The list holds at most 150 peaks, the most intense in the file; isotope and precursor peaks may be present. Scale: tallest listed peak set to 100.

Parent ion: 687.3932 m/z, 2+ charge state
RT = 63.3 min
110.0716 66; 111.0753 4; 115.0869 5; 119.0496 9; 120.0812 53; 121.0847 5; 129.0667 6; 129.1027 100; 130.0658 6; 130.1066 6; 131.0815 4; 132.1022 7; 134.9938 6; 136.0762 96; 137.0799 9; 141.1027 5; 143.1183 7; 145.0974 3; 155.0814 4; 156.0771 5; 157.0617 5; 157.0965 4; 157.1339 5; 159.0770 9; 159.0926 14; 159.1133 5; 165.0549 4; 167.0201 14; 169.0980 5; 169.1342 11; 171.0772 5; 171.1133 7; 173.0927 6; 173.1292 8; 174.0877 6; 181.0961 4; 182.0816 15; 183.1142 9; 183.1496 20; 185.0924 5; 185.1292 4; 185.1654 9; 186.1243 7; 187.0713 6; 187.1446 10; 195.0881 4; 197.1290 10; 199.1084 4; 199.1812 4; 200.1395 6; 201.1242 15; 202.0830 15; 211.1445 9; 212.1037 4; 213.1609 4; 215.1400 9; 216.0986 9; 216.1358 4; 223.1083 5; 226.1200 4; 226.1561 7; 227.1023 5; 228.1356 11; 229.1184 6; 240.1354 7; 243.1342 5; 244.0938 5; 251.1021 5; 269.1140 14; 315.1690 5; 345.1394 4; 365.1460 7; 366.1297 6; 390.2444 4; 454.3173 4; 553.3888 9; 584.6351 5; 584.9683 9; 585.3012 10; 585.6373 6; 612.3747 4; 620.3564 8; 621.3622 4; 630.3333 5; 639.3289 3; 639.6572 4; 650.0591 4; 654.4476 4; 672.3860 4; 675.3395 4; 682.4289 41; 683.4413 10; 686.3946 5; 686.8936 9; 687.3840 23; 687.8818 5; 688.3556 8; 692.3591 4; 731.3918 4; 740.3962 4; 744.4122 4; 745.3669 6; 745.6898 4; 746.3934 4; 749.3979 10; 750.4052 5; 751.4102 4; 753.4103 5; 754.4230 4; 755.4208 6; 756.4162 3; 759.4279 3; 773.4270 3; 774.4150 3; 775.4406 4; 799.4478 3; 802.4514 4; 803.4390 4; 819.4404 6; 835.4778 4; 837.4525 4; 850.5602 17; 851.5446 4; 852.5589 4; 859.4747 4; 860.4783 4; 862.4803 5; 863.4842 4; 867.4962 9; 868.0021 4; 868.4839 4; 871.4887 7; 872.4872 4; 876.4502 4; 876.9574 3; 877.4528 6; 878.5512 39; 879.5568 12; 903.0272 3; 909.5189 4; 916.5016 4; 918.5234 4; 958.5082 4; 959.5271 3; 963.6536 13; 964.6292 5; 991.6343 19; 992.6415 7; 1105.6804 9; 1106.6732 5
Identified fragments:
m/z 136.0762: imm(Y)
m/z 682.4289: b6
m/z 878.5512: b8
m/z 991.6343: b9
m/z 850.5602: a8
m/z 182.0816: y1
m/z 269.1140: y2
m/z 879.5568: b8+i
m/z 1105.6804: b10
m/z 553.3888: b5
m/z 137.0799: imm(Y)+i
m/z 992.6415: b9+i
m/z 365.1460: y3-H2O
m/z 366.1297: y3-NH3
m/z 251.1021: y2-H2O
m/z 315.1690: internal INS
m/z 390.2444: b7²⁺
m/z 454.3173: b4
m/z 675.3395: y6-NH3
m/z 692.3591: y6
First choice: RALLVEPVINSY
Confidence in the match: confident, 99%
Chemical formula: C63H104N16O18
Monoisotopic mass: 1372.7715 Da
Mass error: +0.3 ppm
Share of listed intensity explained: 25%
Bond coverage: 8 of 11
Source protein: Protein-glutamine gamma-glutamyltransferase 2 (TGM2, P21980)
Residues: 564-575

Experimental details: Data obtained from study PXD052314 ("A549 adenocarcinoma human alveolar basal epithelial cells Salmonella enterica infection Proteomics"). Species in the dataset: Escherichia coli and Homo sapiens. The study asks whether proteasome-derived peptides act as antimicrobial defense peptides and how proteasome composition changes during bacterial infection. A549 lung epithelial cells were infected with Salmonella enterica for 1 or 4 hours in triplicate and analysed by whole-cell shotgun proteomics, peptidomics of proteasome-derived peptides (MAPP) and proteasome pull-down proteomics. Recorded for this sample: strain: A549; material: cells. Protease: none. Setup: Orbitrap Exploris 480, HCD.